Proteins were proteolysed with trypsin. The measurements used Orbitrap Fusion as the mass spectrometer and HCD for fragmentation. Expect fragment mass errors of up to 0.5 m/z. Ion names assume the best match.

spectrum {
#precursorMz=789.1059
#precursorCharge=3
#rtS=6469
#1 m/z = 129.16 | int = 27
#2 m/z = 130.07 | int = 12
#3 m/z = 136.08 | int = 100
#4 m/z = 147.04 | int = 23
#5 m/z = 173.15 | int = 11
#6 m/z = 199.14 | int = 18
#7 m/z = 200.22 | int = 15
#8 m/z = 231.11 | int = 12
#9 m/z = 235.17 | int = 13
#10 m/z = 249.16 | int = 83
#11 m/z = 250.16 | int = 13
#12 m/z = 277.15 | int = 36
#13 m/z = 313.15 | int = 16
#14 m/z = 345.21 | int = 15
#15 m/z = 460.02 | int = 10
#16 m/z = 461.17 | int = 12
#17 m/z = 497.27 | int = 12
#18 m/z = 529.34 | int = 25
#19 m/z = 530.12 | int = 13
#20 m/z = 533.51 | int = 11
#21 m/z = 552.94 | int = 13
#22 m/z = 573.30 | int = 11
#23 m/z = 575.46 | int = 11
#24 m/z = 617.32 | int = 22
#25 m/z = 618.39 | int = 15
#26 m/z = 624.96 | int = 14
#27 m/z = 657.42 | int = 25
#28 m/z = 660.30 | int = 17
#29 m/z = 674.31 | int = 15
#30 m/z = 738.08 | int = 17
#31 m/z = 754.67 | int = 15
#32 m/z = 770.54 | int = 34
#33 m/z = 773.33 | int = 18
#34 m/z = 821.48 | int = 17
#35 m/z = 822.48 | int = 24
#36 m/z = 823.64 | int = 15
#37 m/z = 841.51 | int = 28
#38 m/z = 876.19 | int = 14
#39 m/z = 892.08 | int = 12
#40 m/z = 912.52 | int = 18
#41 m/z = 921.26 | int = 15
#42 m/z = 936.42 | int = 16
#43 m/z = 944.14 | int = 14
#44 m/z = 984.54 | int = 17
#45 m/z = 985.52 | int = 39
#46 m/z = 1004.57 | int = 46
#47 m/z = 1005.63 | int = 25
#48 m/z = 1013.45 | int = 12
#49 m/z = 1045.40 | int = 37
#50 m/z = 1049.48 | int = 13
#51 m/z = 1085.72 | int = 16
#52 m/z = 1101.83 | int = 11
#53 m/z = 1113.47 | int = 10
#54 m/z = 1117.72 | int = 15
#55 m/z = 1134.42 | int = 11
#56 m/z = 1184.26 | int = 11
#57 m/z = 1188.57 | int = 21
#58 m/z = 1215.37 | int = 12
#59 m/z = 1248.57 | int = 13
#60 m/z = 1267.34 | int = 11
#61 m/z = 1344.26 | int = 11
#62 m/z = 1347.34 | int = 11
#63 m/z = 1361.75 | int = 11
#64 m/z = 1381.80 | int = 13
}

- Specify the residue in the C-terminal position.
  Lysine, i.e. K.

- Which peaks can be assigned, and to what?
  136.08 imm Y
147.04 y1
173.15 y3²⁺
249.16 a2
277.15 b2
345.21 y3
461.17 b4-H2O
529.34 y5
624.96 b11²⁺
657.42 y6
770.54 y7
841.51 y8
936.42 b8
944.14 y17²⁺
1004.57 y9
1005.63 y9+i
1045.40 y19²⁺
1049.48 b9
1101.83 y20²⁺
1117.72 y10
1188.57 y11
1248.57 b11
1361.75 b12

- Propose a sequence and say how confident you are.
  YLSDEAKELQALYALQALVVK
How sure: 0.99
Lower-ranked matches: -